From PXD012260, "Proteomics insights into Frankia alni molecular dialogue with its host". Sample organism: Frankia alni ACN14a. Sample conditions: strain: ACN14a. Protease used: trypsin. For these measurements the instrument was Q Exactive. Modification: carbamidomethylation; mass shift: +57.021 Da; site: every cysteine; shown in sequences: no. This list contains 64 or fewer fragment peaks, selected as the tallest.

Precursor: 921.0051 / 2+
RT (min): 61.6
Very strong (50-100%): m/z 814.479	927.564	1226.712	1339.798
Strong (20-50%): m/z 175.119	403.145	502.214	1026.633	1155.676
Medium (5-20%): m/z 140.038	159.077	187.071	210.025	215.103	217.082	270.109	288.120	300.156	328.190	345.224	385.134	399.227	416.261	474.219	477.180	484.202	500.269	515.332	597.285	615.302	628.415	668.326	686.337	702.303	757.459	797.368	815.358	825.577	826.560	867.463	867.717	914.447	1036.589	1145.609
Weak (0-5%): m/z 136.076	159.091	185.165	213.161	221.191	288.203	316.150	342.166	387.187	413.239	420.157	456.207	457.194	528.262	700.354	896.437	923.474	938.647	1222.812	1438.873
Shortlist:
#1 DATDVLAEVLGELVAGLR - 0.99
Mods: none
Molecular formula: C80H137N21O28
Theoretical neutral mass: 1839.9942 Da
Matched intensity: 86%
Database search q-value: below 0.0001
From protein: Multifunctional fusion protein (glyQS, Q0RP65)
Position in protein: 431-448
Protein's organism: Frankia alni
Neutral mass: 1839.996 Da
Order not shown by the fragments: D1-A2
Marked peaks:
  175.119 y1
  288.203 y2
  345.224 y3
  416.261 y4
  515.332 y5
  628.415 y6
  757.459 y7
  814.479 y8
  927.564 y9
  1026.633 y10
  1155.676 y11
  1226.712 y12
  1339.798 y13
  1438.873 y14
  187.071 b2
  288.120 b3
  403.145 b4
  502.214 b5
  615.302 b6
  686.337 b7
  914.447 b9
  270.109 b3-H2O
  385.134 b4-H2O
  484.202 b5-H2O
  597.285 b6-H2O
  668.326 b7-H2O
  797.368 b8-H2O
  896.437 b9-H2O
  159.077 a2
  474.219 a5
  185.165 internal-VL-CO
  213.161 internal-VL
  215.103 internal-DV
  217.082 internal-TD
  300.156 internal-AEV
  316.150 internal-TDV
  328.190 internal-DVL
  387.187 internal-ATDV
  399.227 internal-DVLA
  413.239 internal-VLAE